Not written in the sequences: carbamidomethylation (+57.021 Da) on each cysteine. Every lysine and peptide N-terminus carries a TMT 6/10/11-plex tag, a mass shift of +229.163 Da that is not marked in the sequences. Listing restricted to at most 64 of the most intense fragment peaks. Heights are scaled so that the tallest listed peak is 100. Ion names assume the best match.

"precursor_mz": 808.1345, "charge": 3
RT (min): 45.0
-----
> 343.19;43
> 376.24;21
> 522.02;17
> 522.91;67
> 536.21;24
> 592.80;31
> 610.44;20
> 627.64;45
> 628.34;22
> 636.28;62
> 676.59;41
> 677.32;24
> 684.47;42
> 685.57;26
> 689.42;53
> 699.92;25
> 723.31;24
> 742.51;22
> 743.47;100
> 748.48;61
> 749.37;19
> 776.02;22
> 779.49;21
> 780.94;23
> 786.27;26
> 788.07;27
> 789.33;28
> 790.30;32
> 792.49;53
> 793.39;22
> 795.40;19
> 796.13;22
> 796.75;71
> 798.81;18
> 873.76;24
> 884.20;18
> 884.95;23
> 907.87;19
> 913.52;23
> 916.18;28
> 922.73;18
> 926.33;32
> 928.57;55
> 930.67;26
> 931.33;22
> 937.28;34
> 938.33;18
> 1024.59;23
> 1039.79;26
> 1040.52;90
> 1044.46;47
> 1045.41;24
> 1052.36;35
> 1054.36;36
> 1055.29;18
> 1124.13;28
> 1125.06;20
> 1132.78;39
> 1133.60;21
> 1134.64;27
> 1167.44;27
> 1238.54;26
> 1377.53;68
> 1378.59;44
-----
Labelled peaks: y1 +K 376.24; y4 +NNW 790.30; y5 +F 937.28; y6 +D 1052.36; y8 +SV 1238.54; b5 2+ 536.21; b6 2+ +L 592.80; b7 2+ +S 636.28; b12 2+ 931.33; a3 or b9 2+ 743.47; b11 2+ or y12-H2O 2+ 873.76; y5 isotope 938.33
Match: AKLNWLSVDFNNWK
Confidence: highly likely
Molecular formula: C106[13C]12H179N24[15N]3O27
Calculated monoisotopic mass: 2421.3777 Da
Share of listed intensity explained: 20%
Cleavages seen: 8 of 13
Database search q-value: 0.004
Protein match: Prostaglandin E synthase 3 (PTGES3, Q15185)
Location: 94-107
Organism: Homo sapiens
Observed mass: 2421.382 Da
Order not shown by the fragments: A1-W5

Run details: Source organism: Homo sapiens. Proteomes of 54 non-small cell lung cancer cell lines, classed by measured migration speed, were profiled to find genes whose expression differs between fast- and slow-migrating cells. Cell lines were multiplexed with TMT10plex together with a pooled reference, and each plex was fractionated before LC-MS. Experimental condition: material: cultured cells (cell lysate); medium: RPMI with 10% FBS. Proteins were subjected to digestion with trypsin. Recorded with CID fragmentation (instrument: Orbitrap Fusion Lumos). The fragment scans are low resolution (about ±0.5 m/z).